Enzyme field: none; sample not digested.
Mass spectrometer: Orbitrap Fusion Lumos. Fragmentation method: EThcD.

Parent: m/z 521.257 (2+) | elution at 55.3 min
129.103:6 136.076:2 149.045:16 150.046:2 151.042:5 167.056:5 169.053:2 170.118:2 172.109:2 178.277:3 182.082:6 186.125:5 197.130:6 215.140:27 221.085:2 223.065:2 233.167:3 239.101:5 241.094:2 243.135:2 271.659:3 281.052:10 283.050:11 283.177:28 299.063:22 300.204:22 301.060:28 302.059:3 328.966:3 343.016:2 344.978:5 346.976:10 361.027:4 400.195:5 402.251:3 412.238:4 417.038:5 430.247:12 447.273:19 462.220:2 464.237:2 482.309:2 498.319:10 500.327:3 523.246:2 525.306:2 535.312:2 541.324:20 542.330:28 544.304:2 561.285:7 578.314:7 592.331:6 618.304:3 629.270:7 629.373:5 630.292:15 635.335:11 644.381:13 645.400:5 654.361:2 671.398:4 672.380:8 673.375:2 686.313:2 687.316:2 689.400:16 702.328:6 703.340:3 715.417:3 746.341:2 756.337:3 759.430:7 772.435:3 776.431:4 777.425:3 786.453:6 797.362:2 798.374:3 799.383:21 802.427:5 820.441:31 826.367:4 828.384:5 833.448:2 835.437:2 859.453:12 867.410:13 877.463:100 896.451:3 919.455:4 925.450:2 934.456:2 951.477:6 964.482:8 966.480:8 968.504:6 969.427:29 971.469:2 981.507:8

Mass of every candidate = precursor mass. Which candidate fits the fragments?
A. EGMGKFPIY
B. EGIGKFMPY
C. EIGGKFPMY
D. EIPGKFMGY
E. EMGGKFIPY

The answer is D. Matches among the b, y, c and z ions: 3 for A, 4 for B, 6 for C, 14 for D and 3 for E.

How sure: near certain, 99%
Matched peaks:
| m/z | ion |
|---|---|
| 877.463 | c8 |
| 820.441 | c7 |
| 542.330 | c5 |
| 283.177 | internal PGK |
| 215.140 | a2 |
| 799.383 | y7 |
| 541.324 | c5-1 |
| 689.400 | c6 |
| 644.381 | a6 |
| 430.247 | internal PGKF |
| 672.380 | b6 |
| 561.285 | internal PGKFM |
| 182.082 | y1 |
| 702.328 | y6 |
| 400.195 | y7(2+) |
| 239.101 | y2 |
| 896.451 | z8 |
| 654.361 | b6-18 |
| 136.076 | Imm-Y |
| 687.316 | z6+1 |
| 525.306 | b5 |
| 464.237 | internal GKFM |
| 686.313 | z6 |
| 243.135 | b2 |